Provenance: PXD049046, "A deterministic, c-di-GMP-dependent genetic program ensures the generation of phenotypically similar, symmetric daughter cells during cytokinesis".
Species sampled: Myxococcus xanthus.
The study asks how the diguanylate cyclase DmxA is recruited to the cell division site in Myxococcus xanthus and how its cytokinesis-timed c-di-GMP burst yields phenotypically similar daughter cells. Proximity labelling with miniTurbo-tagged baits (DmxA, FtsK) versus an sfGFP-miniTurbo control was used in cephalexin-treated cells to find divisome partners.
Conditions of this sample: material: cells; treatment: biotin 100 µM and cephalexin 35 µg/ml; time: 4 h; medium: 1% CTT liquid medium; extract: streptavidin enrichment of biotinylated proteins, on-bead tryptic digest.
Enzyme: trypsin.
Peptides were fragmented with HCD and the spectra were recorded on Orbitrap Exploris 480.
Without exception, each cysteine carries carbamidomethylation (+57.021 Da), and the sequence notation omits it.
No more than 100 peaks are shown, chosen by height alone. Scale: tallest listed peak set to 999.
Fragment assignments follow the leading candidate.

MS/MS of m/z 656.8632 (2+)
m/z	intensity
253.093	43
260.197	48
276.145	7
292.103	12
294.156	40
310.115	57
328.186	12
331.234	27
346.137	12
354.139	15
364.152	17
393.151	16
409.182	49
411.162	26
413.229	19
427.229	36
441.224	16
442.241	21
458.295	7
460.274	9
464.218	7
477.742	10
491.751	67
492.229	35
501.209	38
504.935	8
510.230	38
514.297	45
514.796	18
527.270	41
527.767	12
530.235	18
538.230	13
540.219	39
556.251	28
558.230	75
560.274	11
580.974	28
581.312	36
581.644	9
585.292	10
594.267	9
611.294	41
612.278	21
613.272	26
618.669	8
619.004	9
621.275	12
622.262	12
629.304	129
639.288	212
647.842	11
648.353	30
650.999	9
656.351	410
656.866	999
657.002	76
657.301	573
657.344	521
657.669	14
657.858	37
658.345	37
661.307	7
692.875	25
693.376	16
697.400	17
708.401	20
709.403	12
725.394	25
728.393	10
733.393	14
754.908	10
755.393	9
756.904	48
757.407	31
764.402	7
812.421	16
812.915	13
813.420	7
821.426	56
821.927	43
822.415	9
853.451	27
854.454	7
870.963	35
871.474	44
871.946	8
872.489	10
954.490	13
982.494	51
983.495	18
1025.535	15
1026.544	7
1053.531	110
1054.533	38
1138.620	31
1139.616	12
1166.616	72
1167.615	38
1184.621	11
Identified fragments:
260.197: y2
331.234: y3
460.274: y4
514.297: y9 2+
442.241: b4
725.394: b7
853.451: b8
427.229: b8 2+
982.494: b9
491.751: b9 2+
1053.531: b10
527.270: b10 2+
1166.616: b11
697.400: a7
1025.535: a10
1138.620: a11
648.353: prec-NH3 2+
656.866: prec 2+
514.796: y9 2+ 13C
527.767: b10 2+ 13C
854.454: b8 13C
983.495: b9 13C
1026.544: a10 13C
1054.533: b10 13C
1139.616: a11 13C
1167.615: b11 13C
Call: VADRPSVQEALK (confidence 99%)
Chemical formula: C56H97N17O19
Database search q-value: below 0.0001
Stretches of unproven order: V1-D3, P5-V7